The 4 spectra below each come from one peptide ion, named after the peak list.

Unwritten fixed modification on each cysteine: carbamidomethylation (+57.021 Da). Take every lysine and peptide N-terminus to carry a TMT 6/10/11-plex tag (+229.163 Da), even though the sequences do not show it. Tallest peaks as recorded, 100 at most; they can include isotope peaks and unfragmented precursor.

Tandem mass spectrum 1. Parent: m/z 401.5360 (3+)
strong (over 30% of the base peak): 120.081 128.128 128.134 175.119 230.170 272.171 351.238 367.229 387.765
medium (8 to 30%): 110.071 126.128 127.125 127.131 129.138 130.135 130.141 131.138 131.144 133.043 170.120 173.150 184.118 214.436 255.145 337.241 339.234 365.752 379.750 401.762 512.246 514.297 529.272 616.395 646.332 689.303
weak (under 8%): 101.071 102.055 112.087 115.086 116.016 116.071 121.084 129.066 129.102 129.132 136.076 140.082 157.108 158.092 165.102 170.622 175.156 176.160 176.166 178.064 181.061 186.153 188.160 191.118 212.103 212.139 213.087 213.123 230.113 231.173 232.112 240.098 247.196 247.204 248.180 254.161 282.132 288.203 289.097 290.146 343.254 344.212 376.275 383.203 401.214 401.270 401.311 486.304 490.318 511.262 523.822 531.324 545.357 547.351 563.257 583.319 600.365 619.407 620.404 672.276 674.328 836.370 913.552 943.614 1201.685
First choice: HFCQEPR 0.95
Peak labels: 101.071 -> Imm-Q, 102.055 -> Imm-E, 110.071 -> Imm-H, 112.087 -> Imm-R-NH3, 120.081 -> Imm-F, 121.084 -> Imm-F isotope, 126.128 -> reporter ion, 127.125 -> reporter ion, 127.131 -> reporter ion, 128.128 -> reporter ion, 128.134 -> reporter ion, 129.132 -> reporter ion, 129.138 -> reporter ion, 130.135 -> reporter ion, 130.141 -> reporter ion, 131.138 -> reporter ion, 131.144 -> reporter ion, 133.043 -> Imm-C(cam), 157.108 -> y1-H2O, 158.092 -> y1-NH3, 175.119 -> y1, 184.118 -> b1++, 230.170 -> cleaved tag, 231.173 -> cleaved tag isotope, 254.161 -> y2-H2O, 255.145 -> y2-NH3, 272.171 -> y2, 289.097 -> internal-CQ, 339.234 -> a1, 367.229 -> b1, 383.203 -> y3-H2O, 486.304 -> a2, 511.262 -> y4-H2O, 512.246 -> y4-NH3, 514.297 -> b2, 529.272 -> y4, 646.332 -> a3, 672.276 -> y5-NH3, 674.328 -> b3, 689.303 -> y5, 836.370 -> y6

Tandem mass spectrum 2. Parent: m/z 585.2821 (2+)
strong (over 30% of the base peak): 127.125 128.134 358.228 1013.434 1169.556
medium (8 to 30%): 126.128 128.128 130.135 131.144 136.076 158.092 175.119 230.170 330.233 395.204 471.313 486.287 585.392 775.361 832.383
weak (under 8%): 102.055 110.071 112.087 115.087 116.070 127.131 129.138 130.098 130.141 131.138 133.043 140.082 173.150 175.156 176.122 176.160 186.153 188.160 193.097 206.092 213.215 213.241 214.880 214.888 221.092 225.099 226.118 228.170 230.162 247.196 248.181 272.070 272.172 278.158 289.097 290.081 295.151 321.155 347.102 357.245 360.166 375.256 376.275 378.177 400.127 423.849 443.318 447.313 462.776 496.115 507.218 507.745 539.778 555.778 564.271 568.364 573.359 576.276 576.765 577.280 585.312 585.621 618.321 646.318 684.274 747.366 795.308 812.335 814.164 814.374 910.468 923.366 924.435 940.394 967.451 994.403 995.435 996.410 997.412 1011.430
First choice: QQCEGYR 0.98
Peak labels: 102.055 -> Imm-E, 112.087 -> Imm-R-NH3, 126.128 -> reporter ion, 127.125 -> reporter ion, 127.131 -> reporter ion, 128.128 -> reporter ion, 128.134 -> reporter ion, 129.138 -> reporter ion, 130.135 -> reporter ion, 130.141 -> reporter ion, 131.138 -> reporter ion, 131.144 -> reporter ion, 133.043 -> Imm-C(cam), 136.076 -> Imm-Y, 158.092 -> y1-NH3, 175.119 -> y1, 176.122 -> y1 isotope, 230.170 -> cleaved tag, 321.155 -> y2-NH3, 330.233 -> a1, 347.102 -> internal-CEG, 358.228 -> b1, 378.177 -> y3-NH3, 395.204 -> y3, 486.287 -> b2, 507.218 -> y4-NH3, 576.276 -> parent-H2O++, 576.765 -> parent-NH3++, 618.321 -> a3, 646.318 -> b3, 684.274 -> y5, 747.366 -> a4, 775.361 -> b4, 795.308 -> y6-NH3, 812.335 -> y6, 814.374 -> b5-H2O, 832.383 -> b5, 1169.556 -> parent

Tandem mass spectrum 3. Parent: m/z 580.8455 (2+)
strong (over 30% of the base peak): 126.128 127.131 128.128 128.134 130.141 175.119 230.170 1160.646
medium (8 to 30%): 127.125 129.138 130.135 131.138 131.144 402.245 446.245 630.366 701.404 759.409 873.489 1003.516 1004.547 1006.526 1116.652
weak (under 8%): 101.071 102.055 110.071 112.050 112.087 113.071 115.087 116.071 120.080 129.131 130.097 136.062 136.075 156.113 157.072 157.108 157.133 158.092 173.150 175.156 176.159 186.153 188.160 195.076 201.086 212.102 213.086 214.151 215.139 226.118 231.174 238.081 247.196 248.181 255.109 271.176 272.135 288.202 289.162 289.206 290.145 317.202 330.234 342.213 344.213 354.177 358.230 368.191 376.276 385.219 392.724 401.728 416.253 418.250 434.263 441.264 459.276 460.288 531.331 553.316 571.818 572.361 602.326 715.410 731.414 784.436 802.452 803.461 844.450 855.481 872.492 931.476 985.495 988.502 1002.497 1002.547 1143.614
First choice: QTIETAIR 0.99
Peak labels: 101.071 -> Imm-Q, 102.055 -> Imm-E, 112.087 -> Imm-R-NH3, 126.128 -> reporter ion, 127.125 -> reporter ion, 127.131 -> reporter ion, 128.128 -> reporter ion, 128.134 -> reporter ion, 129.131 -> reporter ion, 129.138 -> reporter ion, 130.135 -> reporter ion, 130.141 -> reporter ion, 131.138 -> reporter ion, 131.144 -> reporter ion, 157.108 -> y1-H2O, 158.092 -> y1-NH3, 175.119 -> y1, 230.170 -> cleaved tag, 231.174 -> cleaved tag isotope, 271.176 -> y2-NH3, 288.202 -> y2, 330.234 -> a1, 342.213 -> y3-NH3, 358.230 -> b1, 441.264 -> b2-H2O, 459.276 -> b2, 460.288 -> y4, 572.361 -> b3, 701.404 -> b4, 784.436 -> b5-H2O, 802.452 -> b5, 803.461 -> y7, 855.481 -> b6-H2O, 873.489 -> b6

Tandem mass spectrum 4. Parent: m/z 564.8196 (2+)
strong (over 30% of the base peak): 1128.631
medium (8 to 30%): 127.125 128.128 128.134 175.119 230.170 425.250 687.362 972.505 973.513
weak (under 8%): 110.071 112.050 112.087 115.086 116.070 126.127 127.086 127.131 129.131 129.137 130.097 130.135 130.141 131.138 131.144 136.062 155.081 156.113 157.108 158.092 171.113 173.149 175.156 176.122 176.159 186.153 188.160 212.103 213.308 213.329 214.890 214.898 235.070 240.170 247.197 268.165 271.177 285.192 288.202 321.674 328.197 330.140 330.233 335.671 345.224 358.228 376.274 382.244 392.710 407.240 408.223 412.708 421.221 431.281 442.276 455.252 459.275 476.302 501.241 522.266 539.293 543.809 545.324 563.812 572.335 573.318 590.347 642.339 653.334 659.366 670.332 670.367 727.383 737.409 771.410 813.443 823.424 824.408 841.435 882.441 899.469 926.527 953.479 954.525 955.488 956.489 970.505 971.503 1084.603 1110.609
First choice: QTNNPGIR 0.99
Peak labels: 112.087 -> Imm-R-NH3, 126.127 -> reporter ion, 127.125 -> reporter ion, 127.131 -> reporter ion, 128.128 -> reporter ion, 128.134 -> reporter ion, 129.131 -> reporter ion, 129.137 -> reporter ion, 130.135 -> reporter ion, 130.141 -> reporter ion, 131.138 -> reporter ion, 131.144 -> reporter ion, 157.108 -> y1-H2O, 158.092 -> y1-NH3, 175.119 -> y1, 176.122 -> y1 isotope, 230.170 -> cleaved tag, 268.165 -> internal-PGI, 271.177 -> y2-NH3, 288.202 -> y2, 328.197 -> y3-NH3, 330.140 -> internal-TNN, 330.233 -> a1, 345.224 -> y3, 358.228 -> b1, 425.250 -> y4-NH3, 431.281 -> a2, 442.276 -> y4, 459.275 -> b2, 539.293 -> y5-NH3, 545.324 -> a3, 573.318 -> b3, 653.334 -> y6-NH3, 659.366 -> a4, 670.332 -> b4-NH3, 670.367 -> y6, 687.362 -> b4, 771.410 -> y7, 813.443 -> a6, 823.424 -> b6-H2O, 824.408 -> b6-NH3, 841.435 -> b6, 926.527 -> a7, 954.525 -> b7, 1128.631 -> parent

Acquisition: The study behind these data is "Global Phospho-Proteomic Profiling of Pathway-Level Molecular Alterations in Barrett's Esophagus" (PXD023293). The sample was obtained from Homo sapiens. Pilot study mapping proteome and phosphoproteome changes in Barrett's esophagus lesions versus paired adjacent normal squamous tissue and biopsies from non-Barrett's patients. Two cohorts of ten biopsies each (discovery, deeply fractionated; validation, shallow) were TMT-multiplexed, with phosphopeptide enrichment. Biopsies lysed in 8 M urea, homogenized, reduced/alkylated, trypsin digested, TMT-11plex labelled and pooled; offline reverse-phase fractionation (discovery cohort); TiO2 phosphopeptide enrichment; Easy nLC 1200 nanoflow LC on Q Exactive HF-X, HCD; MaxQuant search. Enzyme used for proteolysis: trypsin. Spectrometer: Q Exactive HF-X. These are deconvoluted peaks, so an ion of higher charge, the precursor included, can appear at its 1+ m/z.